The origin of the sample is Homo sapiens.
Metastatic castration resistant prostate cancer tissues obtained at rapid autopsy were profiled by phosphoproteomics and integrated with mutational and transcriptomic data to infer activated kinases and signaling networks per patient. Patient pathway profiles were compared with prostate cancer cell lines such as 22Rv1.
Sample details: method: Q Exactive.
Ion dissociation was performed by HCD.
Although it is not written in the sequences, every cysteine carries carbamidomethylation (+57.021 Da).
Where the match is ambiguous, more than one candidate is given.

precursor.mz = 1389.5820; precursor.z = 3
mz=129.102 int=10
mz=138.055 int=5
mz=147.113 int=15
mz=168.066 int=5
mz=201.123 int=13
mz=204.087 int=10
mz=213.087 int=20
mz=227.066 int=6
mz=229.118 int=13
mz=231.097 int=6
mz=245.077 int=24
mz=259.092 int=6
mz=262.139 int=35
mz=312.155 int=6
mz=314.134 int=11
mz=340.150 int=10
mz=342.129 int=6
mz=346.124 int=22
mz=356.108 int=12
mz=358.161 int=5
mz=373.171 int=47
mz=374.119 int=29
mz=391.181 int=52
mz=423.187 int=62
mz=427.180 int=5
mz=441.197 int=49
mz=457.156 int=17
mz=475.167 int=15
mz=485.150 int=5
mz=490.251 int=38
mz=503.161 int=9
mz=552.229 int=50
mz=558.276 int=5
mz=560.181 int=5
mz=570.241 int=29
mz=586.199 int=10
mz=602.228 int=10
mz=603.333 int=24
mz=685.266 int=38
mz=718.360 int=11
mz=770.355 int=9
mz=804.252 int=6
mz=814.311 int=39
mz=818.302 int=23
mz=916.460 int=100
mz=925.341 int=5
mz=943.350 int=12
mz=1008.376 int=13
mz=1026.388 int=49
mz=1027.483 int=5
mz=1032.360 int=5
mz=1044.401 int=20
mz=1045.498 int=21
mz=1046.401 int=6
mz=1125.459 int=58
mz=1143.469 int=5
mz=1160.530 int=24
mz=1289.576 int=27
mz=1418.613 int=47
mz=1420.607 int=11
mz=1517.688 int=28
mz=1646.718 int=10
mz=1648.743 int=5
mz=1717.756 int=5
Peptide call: QDLTEDEETVEDSIIEDEDDEAEVEEDEPTDLVEDK
Confidence in the match: very likely
Calculated mass: 4165.7241 Da; Error: +0.0 ppm; Explained intensity: 70%; Bond coverage: 14 of 35; Measured neutral mass: 4165.724 Da; Order taken from the database: Q1-I15, E16-A22, P29-T30
What each peak is: 129.10 y1-18, 147.11 y1, 201.12 internal-TV, 213.09 internal-TE-18, 227.07 b2-17, 229.12 internal-DL, 231.10 internal-TE, 245.08 internal-ED, 259.09 internal-EE, 262.14 y2, 314.13 internal-PTD, 340.15 b3-17, 342.13 internal-DEP, 346.12 internal-TED, 356.11 internal-EDE-18, 358.16 internal-IED, 373.17 y3-18, 374.12 internal-EDE, 391.18 y3, 441.20 b4-17, 475.17 internal-TEDE, 490.25 y4, 503.16 internal-EDEE, 570.24 b5-17, 603.33 y5, 685.27 b6-17, 718.36 y6, 814.31 b7-17, 916.46 y8, 943.35 b8-17, 1027.48 y9-18, 1044.40 b9-17, 1045.50 y9, 1143.47 b10-17, 1160.53 y10, 1289.58 y11, 1418.61 y12, 1517.69 y13, 1646.72 y14, 1717.76 b15